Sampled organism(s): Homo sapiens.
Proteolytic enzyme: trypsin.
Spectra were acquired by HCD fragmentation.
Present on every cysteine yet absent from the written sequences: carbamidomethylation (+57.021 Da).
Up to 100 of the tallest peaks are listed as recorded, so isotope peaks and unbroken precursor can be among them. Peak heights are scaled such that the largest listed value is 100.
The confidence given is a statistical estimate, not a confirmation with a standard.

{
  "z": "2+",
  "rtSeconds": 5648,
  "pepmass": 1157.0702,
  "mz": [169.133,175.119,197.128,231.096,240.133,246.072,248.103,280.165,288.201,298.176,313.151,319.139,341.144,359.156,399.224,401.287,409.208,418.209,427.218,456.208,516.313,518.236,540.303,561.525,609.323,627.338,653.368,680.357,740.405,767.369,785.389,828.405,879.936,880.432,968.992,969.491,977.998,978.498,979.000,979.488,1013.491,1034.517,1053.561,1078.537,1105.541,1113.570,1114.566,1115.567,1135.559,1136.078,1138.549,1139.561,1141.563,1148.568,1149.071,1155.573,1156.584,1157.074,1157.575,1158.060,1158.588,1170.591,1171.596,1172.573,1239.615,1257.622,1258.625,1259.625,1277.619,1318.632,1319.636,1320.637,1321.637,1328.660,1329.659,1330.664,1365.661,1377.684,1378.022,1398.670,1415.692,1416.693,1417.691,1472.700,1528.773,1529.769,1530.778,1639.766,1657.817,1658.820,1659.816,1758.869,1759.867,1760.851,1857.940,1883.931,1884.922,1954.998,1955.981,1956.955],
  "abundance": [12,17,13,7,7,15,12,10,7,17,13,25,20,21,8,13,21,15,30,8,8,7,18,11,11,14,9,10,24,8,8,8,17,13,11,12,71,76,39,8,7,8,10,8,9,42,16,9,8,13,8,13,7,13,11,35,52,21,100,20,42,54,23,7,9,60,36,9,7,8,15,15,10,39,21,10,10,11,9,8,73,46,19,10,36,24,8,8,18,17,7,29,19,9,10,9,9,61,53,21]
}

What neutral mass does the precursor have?
Taking the proton mass 1.00728 off the m/z and then multiplying by 2 gives 2312.126 Da.

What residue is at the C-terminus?
Residue: arginine (R).

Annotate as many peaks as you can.
int. PV-CO at 169.13; y1 at 175.12; int. PV at 197.13; int. TE at 231.10; b2 at 246.07; int. SIP-H2O at 280.17; y2 at 288.20; int. SIP at 298.18; int. ASGP at 313.15; b3-H2O at 341.14; b3 at 359.16; y3 at 401.29; int. PVTE at 427.22; b4 at 456.21; y4 at 516.31; int. PVTEL at 540.30; int. PVTELS at 627.34; y5 at 653.37; y6 at 740.41; y16²⁺ at 879.94; y16²⁺+i at 880.43; y18-H2O²⁺ at 968.99; y18-H2O²⁺+i at 969.49; y18²⁺ at 978.00; y18²⁺+i at 978.50; y18²⁺+2i at 979.00; y9 at 1113.57; y9+i at 1114.57; y9+2i at 1115.57; prec-NH3²⁺ at 1148.57; prec-NH3²⁺+i at 1149.07; prec²⁺ at 1157.07; y10 at 1170.59; y10+i at 1171.60; y11-H2O at 1239.62; y11 at 1257.62; y11+i at 1258.63; y11+2i at 1259.63; y12 at 1328.66; y12+i at 1329.66; y12+2i at 1330.66; y13-NH3 at 1398.67; y13 at 1415.69; y13+i at 1416.69; y13+2i at 1417.69; y14 at 1528.77; y14+i at 1529.77; y14+2i at 1530.78; y15 at 1657.82; y15+i at 1658.82; y15+2i at 1659.82; y16 at 1758.87; y16+i at 1759.87; y17 at 1857.94; y18 at 1955.00

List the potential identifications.
- [+43.0058]-DSIPVTELSASGPFESHDLLR | very strong

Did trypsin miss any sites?
Zero.

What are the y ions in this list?
y1, y2, y3, y4, y5, y6, y9, y10, y11, y12, y13, y14, y15, y16, y17 and y18.